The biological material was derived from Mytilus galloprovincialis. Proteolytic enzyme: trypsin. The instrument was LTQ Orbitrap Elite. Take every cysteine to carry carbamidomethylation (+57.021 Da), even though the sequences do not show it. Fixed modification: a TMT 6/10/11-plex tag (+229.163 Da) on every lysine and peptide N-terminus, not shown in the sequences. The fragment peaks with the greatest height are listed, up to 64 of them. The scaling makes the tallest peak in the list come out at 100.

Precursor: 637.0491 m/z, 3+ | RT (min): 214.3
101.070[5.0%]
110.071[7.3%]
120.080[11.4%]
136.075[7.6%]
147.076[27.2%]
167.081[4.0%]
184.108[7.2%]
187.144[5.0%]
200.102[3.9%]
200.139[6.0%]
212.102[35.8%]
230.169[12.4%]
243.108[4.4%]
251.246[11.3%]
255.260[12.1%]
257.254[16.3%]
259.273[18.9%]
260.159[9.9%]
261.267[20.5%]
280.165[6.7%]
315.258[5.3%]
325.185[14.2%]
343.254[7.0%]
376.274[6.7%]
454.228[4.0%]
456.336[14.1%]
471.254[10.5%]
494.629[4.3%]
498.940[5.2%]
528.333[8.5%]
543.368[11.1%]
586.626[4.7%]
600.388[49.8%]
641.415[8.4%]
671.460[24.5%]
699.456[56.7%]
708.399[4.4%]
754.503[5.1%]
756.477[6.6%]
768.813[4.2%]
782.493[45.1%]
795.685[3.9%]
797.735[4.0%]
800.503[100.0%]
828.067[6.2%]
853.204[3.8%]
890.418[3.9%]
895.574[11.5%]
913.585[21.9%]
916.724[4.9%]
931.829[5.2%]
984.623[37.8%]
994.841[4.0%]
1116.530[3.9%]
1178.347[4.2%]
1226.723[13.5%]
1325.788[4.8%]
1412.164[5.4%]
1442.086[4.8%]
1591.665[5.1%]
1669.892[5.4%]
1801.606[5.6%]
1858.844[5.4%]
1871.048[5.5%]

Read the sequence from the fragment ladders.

From precursor m/z 637.0491 and charge 3+, the neutral mass comes to 1908.125 Da.

Take water plus a proton (19.018) as the start and read the y series from the C-terminus:
y1 147.076: +128.058 = Q
y2 260.159: +113.083 = L/I
y4 471.254: +211.095 = a gap that fits N + P (order open)
Gap between the last y ion and the whole peptide (MH+): 1437.88 = a gap (residues unknown)

b-ion ladder, read starting at the N-terminus, from a single proton (1.007):
b1 343.254: +342.247 = L/I with the terminal +229.16
b2 456.336: +113.082 = L/I
b3 543.368: +87.032 = S
b4 600.388: +57.020 = G
b5 699.456: +99.068 = V
b6 800.503: +101.047 = T
b7 913.585: +113.082 = L/I
b8 984.623: +71.038 = A
b(n) 1226.723: +242.100 = a gap that fits N + Q (order open)
b(n) 1325.788: +99.065 = V

b 1325.788 plus y 471.254 differs from the neutral mass plus two protons by 113.10 = L/I

So far the sequence reads LLSGVTLA<242.100>VL<211.095>LQ, with masses in place of the unread parts. Read L as L or I.

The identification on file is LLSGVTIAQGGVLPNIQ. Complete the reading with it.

- QGG: calculated 242.102, observed 242.100
- PN: calculated 211.096, observed 211.095
Calculated mass 1908.125 Da; observed 1908.125 Da.

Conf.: almost certain
Fragment matches:
- immonium Q, 101.070
- y1, 147.076
- int. PN-CO, 184.108
- int. AQ, 200.102
- int. PN, 212.102
- tag ion, 230.169
- int. QGG, 243.108
- y2, 260.159
- a1, 315.258
- int. LPN, 325.185
- b1, 343.254
- y4-NH3, 454.228
- b2, 456.336
- y4, 471.254
- b3, 543.368
- b4, 600.388
- a5, 671.460
- b5, 699.456
- b6-H2O, 782.493
- b6, 800.503
- b7-H2O, 895.574
- b7, 913.585
- b8, 984.623
- b11, 1226.723
- b12, 1325.788